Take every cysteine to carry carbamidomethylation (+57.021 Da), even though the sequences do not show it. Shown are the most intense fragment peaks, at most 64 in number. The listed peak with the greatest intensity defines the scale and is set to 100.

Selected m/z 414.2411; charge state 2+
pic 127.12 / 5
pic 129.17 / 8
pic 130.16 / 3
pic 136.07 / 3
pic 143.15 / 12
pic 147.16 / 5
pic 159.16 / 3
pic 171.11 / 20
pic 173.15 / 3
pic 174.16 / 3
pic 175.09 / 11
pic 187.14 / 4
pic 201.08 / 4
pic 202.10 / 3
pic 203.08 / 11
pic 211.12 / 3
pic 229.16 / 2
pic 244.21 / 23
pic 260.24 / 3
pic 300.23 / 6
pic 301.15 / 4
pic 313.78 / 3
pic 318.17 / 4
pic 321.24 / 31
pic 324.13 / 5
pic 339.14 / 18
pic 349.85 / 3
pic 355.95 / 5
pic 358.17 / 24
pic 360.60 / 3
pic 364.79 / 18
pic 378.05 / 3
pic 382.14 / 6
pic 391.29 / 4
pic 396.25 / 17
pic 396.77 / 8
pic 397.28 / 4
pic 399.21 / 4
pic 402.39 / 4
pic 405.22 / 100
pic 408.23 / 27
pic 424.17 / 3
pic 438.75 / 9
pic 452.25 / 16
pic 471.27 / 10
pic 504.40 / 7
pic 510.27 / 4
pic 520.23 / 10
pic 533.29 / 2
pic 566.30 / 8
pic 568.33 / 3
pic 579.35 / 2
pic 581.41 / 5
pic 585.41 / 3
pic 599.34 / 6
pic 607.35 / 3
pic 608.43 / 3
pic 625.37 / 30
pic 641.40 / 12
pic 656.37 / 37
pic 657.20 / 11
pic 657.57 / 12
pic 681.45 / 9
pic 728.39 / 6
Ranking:
1. VSHIMLK - 0.99
Elemental formula: C37H66N10O9S; Theoretical neutral mass: 826.4735 Da; Explained intensity: 34%; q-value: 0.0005; Protein match: Peptidyl-prolyl cis-trans isomerase (AB1Y20_008354, A0AB34ITC5); Position in protein: 18-24; Species: Prymnesium parvum; Measured neutral mass: 826.468 Da; Residues whose order the peaks leave open: none
Identified fragments: 147.16 is y_1 | 260.24 is y_2 | 391.29 is y_3 | 504.40 is y_4 | 641.40 is y_5 | 321.24 is y_5++ | 728.39 is y_6 | 364.79 is y_6++ | 187.14 is b_2 | 324.13 is b_3 | 568.33 is b_5 | 681.45 is b_6 | 129.17 is y_1-H2O | 159.16 is a_2 | 405.22 is parent-H2O++

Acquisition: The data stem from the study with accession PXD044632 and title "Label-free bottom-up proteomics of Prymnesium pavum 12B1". organism=Prymnesium parvum. Sample conditions: strain: 12B1; material: lyophilized cell pellet; extract: tryptic peptides (urea/SDS lysate). Proteins were cut into peptides with trypsin. Instrument = Orbitrap Fusion; fragmentation = CID. Low-resolution MS/MS; allow 0.5 m/z on fragment masses.